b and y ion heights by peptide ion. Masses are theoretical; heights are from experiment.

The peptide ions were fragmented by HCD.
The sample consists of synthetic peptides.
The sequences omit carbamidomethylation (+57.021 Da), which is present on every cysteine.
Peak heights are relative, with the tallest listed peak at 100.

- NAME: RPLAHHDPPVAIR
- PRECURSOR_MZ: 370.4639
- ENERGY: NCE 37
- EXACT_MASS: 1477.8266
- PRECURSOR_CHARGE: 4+
175.12[31.01] <y1>
254.16[4.00] <b2>
276.48[4.00] <b7³⁺>
288.20[10.00] <y2>
356.70[11.00] <b6²⁺>
359.24[52.00] <y3>
367.25[3.00] <b3>
414.22[100.00] <b7²⁺>
438.28[8.00] <b4>
458.31[16.00] <y4>
462.74[11.00] <b8²⁺>
555.36[5.00] <y5>
575.34[43.99] <b5>
652.41[2.00] <y6>
712.40[2.00] <b6>
827.43[4.00] <b7>
END

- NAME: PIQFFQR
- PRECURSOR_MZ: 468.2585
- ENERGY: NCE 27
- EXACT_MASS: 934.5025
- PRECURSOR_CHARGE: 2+
175.12[4.00] <y1>
211.14[22.00] <b2>
303.18[3.00] <y2>
339.20[11.00] <b3>
363.19[1.00] <y5²⁺>
419.73[2.00] <y6²⁺>
450.25[9.00] <y3>
486.27[2.00] <b4>
597.31[33.01] <y4>
725.37[100.00] <y5>
838.46[26.00] <y6>
END

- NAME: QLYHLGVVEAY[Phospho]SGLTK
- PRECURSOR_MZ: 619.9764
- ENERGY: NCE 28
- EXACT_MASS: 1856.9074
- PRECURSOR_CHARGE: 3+
147.11[13.00] <y1>
242.15[6.00] <b2>
248.16[23.00] <y2>
356.69[8.00] <b6²⁺>
361.24[4.00] <y3>
406.23[12.00] <b7²⁺>
410.19[22.00] <y7²⁺>
418.27[16.00] <y4>
455.76[4.00] <b8²⁺>
474.71[5.00] <y8²⁺>
505.30[31.01] <y5>
520.28[4.00] <b9²⁺>
542.27[5.00] <b4>
602.29[6.00] <y11²⁺>
655.36[8.00] <b5>
712.38[16.00] <b6>
727.36[2.00] <y13²⁺>
748.33[54.98] <y6>
749.34[18.01] <b13²⁺>
808.89[9.00] <y14²⁺>
811.45[48.00] <b7>
819.36[100.00] <y7>
910.51[18.99] <b8>
948.41[48.00] <y8>
1039.56[4.00] <b9>
1047.48[29.00] <y9>
1110.59[2.00] <b10>
1146.54[2.00] <y10>
1203.57[7.00] <y11>
1316.65[4.00] <y12>
END

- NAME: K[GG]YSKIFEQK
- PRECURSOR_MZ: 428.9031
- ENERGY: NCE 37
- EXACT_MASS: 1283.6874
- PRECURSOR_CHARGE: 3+
136.07[41.99] <imm. Y>
147.11[37.01] <y1>
275.17[43.99] <y2>
276.14[4.00] <y4²⁺>
332.69[1.00] <y5²⁺>
396.73[9.00] <y6²⁺>
404.21[29.00] <y3>
440.25[20.00] <y7²⁺>
441.25[2.00] <b6²⁺>
521.78[16.00] <y8²⁺>
551.28[100.00] <y4>
621.34[4.00] <b4>
664.37[41.99] <y5>
792.46[10.00] <y6>
879.49[18.99] <y7>
881.49[1.00] <b6>
1042.56[6.00] <y8>
END

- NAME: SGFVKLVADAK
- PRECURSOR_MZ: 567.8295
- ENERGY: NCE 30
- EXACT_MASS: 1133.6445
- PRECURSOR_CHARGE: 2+
145.06[2.00] <b2>
147.11[26.00] <y1>
218.15[100.00] <y2>
292.13[52.00] <b3>
333.18[7.00] <y3>
372.73[5.00] <y7²⁺>
391.20[18.01] <b4>
404.21[12.00] <y4>
422.27[8.00] <y8²⁺>
459.26[1.00] <b9²⁺>
495.80[16.00] <y9²⁺>
503.28[15.00] <y5>
519.29[4.00] <b5>
524.31[12.00] <y10²⁺>
616.37[33.01] <y6>
632.38[18.01] <b6>
731.45[13.00] <b7>
744.46[39.99] <y7>
802.48[7.00] <b8>
843.53[18.01] <y8>
917.51[37.99] <b9>
988.55[6.00] <b10>
990.60[2.00] <y9>
END

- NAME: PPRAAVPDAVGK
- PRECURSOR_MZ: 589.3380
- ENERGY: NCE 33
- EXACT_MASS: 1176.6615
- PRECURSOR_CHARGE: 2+
147.11[31.01] <y1>
204.13[100.00] <y2>
296.68[2.00] <b6²⁺>
303.20[20.00] <y3>
351.21[5.00] <b3>
374.24[27.00] <y4>
402.72[33.01] <b8²⁺>
438.24[52.00] <b9²⁺>
487.77[5.00] <b10²⁺>
492.29[7.00] <y10²⁺>
493.29[3.00] <b5>
516.29[5.00] <b11²⁺>
540.81[10.00] <y11²⁺>
586.32[16.00] <y6>
592.36[33.01] <b6>
804.44[58.01] <b8>
827.46[3.00] <y9>
875.47[68.99] <b9>
974.54[50.00] <b10>
1031.56[21.00] <b11>
1080.62[4.00] <y11>
END

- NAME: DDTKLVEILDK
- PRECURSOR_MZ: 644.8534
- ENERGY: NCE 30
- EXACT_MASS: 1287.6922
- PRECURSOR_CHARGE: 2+
147.11[9.00] <y1>
231.06[37.01] <b2>
262.14[6.00] <y2>
332.11[16.00] <b3>
375.22[52.98] <y3>
460.20[23.00] <b4>
479.30[28.00] <y8²⁺>
488.31[34.01] <y4>
529.83[100.00] <y9²⁺>
573.29[70.02] <b5>
587.34[30.00] <y10²⁺>
617.35[58.01] <y5>
672.36[54.00] <b6>
716.42[73.00] <y6>
801.40[41.99] <b7>
829.50[91.02] <y7>
914.48[33.01] <b8>
957.60[24.00] <y8>
END

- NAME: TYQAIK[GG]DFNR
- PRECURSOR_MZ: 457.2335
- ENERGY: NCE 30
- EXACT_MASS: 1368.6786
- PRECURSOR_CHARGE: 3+
175.12[13.00] <y1>
265.12[20.00] <b2>
276.13[1.00] <y4²⁺>
289.16[17.00] <y2>
393.18[16.00] <b3>
397.20[30.00] <y5²⁺>
436.23[48.00] <y3>
453.74[20.00] <y6²⁺>
464.21[18.01] <b4>
489.26[8.00] <y7²⁺>
551.26[100.00] <y4>
553.29[4.00] <y8²⁺>
577.30[3.00] <b5>
634.82[2.00] <y9²⁺>
793.40[48.00] <y5>
906.48[16.00] <y6>
977.52[17.00] <y7>
END

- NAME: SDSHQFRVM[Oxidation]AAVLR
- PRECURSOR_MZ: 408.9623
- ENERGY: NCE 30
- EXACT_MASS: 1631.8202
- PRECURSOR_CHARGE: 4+
175.12[58.01] <y1>
203.07[18.01] <b2>
288.20[58.01] <y2>
368.83[14.00] <b9³⁺>
387.27[100.00] <y3>
427.16[4.00] <b4>
429.70[16.00] <b7²⁺>
448.58[47.00] <y11³⁺>
458.31[23.00] <y4>
466.28[5.00] <y8²⁺>
477.59[30.00] <y12³⁺>
479.23[31.01] <b8²⁺>
515.94[26.00] <y13³⁺>
529.35[16.00] <y5>
539.81[37.99] <y9²⁺>
552.75[71.00] <b9²⁺>
588.27[32.01] <b10²⁺>
603.84[74.02] <y10²⁺>
672.37[5.00] <y11²⁺>
END

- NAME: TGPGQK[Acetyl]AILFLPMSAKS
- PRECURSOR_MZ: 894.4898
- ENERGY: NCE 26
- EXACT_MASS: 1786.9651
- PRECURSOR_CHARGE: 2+
234.14[6.00] <y2>
313.15[5.00] <b4>
392.21[6.00] <y4>
441.21[12.00] <b5>
611.31[8.00] <b6>
620.31[79.00] <y6>
682.35[13.00] <b7>
733.39[43.99] <y7>
795.44[18.01] <b8>
815.46[100.00] <y15²⁺>
843.97[5.00] <y16²⁺>
880.46[23.00] <y8>
908.52[14.00] <b9>
993.54[29.00] <y9>
1055.59[16.00] <b10>
1106.63[25.00] <y10>
1168.67[30.00] <b11>
1177.66[41.99] <y11>
1347.77[32.01] <y12>
END

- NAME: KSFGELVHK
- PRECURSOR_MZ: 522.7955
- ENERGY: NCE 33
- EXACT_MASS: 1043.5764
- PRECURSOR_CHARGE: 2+
147.11[30.38] <y1>
216.13[12.65] <b2>
284.17[68.36] <y2>
363.20[5.06] <b3>
383.24[13.92] <y3>
415.23[2.53] <y7²⁺>
449.74[5.06] <b8²⁺>
458.75[13.92] <y8²⁺>
496.32[7.59] <y4>
549.27[5.06] <b5>
625.37[3.80] <y5>
662.35[10.13] <b6>
682.39[29.11] <y6>
761.42[30.38] <b7>
829.46[48.08] <y7>
898.48[31.64] <b8>
916.49[100.00] <y8>
END

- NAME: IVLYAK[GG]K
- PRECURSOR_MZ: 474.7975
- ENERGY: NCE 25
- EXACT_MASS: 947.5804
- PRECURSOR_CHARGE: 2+
213.16[50.98] <b2>
326.24[8.00] <b3>
368.72[11.00] <y5²⁺>
389.25[4.00] <y2>
418.26[3.00] <y6²⁺>
460.29[16.00] <y3>
623.35[35.01] <y4>
736.44[100.00] <y5>
835.50[11.00] <y6>
END

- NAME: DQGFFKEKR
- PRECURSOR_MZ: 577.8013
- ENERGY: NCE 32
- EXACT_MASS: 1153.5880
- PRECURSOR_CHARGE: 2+
175.12[47.92] <y1>
244.09[55.22] <b2>
280.68[2.08] <y4²⁺>
301.11[47.92] <b3>
303.21[66.65] <y2>
354.21[11.46] <y5²⁺>
427.75[11.46] <y6²⁺>
432.26[23.96] <y3>
448.18[10.42] <b4>
456.26[58.35] <y7²⁺>
520.29[66.65] <y8²⁺>
560.35[36.45] <y4>
595.25[2.08] <b5>
707.42[66.65] <y5>
852.39[12.50] <b7>
854.49[26.05] <y6>
911.51[100.00] <y7>
980.48[4.17] <b8>
END

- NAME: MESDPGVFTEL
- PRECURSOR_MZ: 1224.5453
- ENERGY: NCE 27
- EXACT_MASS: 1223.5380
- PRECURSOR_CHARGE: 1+
261.09[6.00] <b2>
463.15[7.00] <b4>
617.22[14.00] <b6>
716.29[98.00] <b7>
762.40[100.00] <y7>
863.36[52.98] <b8>
877.43[8.00] <y8>
964.41[21.00] <b9>
1093.45[18.99] <b10>
END